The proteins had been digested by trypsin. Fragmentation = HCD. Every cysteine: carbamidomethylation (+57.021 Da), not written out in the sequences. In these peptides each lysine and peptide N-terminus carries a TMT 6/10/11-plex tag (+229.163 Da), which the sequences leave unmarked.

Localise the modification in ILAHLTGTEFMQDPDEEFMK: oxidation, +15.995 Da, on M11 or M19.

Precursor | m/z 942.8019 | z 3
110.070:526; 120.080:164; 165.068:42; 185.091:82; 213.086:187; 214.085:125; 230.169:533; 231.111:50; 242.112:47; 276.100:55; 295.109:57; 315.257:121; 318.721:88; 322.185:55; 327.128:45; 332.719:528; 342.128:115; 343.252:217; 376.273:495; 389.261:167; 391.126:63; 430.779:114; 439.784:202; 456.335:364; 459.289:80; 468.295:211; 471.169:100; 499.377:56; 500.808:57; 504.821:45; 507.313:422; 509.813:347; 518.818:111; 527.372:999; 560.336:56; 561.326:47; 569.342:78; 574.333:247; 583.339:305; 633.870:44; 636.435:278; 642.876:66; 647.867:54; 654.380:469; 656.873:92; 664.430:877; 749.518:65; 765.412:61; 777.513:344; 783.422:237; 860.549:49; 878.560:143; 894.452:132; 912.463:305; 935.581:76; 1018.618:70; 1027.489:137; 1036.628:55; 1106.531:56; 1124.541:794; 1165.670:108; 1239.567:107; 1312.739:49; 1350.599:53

The modification is on M11: ILAHLTGTEFM(+15.99)QDPDEEFMK. On the basis of y(2) at 507.313, y(3) at 654.380 and y(7) at 1124.541, the site that fits is M11, not M19.

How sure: almost certain, 99%
Peak identities: 376.273 y(1) | 507.313 y(2) | 654.380 y(3) | 783.422 y(4) | 912.463 y(5) | 1027.489 y(6) | 1124.541 y(7) | 1239.567 y(8) | 343.252 b(1) | 456.335 b(2) | 527.372 b(3) | 664.430 b(4) | 332.719 b(4)++ | 777.513 b(5) | 389.261 b(5)++ | 878.560 b(6) | 439.784 b(6)++ | 935.581 b(7) | 468.295 b(7)++ | 1036.628 b(8) | 518.818 b(8)++ | 1165.670 b(9) | 583.339 b(9)++ | 1312.739 b(10) | 656.873 b(10)++ | 765.412 y(4)-H2O | 894.452 y(5)-H2O | 1106.531 y(7)-H2O | 1350.599 y(9)-NH3 | 860.549 b(6)-H2O | 430.779 b(6)-H2O++ | 459.289 b(7)-H2O++ | 1018.618 b(8)-H2O | 509.813 b(8)-H2O++ | 574.333 b(9)-H2O++ | 647.867 b(10)-H2O++ | 315.257 a(1) | 499.377 a(3) | 636.435 a(4) | 749.518 a(5) | 185.091 int DP-CO | 213.086 int DP | 276.100 int M(+15.99)Q | 295.109 int FM(+15.99) | 322.185 int LAH | 342.128 int PDE | 391.126 int M(+15.99)QD | 471.169 int PDEE | 110.070 imm(H) | 120.080 imm(F) | 230.169 tag ion